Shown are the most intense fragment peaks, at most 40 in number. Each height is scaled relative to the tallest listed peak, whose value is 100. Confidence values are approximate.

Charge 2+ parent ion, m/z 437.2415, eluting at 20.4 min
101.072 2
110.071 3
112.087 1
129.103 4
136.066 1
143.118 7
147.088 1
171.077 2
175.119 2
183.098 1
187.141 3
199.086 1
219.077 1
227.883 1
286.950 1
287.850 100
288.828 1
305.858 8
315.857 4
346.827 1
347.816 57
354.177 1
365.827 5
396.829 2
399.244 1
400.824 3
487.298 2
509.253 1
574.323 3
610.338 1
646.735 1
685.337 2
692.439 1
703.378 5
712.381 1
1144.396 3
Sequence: GLESAQIR, probability 0.90
Elemental formula: C36H64N12O13 | Monoisotopic mass: 872.4716 Da | Precursor mass error: -3.6 ppm | Explained intensity: 9% | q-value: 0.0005 | Source protein: Fumarate hydratase class II (fumC, Q8NRN8) | Residues: 45-52 | Species: Corynebacterium glutamicum | Precursor neutral mass: 872.468 Da
Interpreted peaks: 101.072 imm Q, 112.087 imm R-NH3, 143.118 a2, 175.119 y1, 487.298 y4, 574.323 y5, 703.378 y6

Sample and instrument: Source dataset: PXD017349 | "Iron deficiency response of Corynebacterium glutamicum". The specimen is from Corynebacterium glutamicum ATCC 13032. Sample conditions: strain: ATCC 13032; genotype: wild type; material: cells; medium: glucose minimal medium; time: late exponential phase; treatment: regular iron; dose: 36 µM iron. The peptides come from proteins digested with trypsin. For these measurements the instrument was TripleTOF 6600.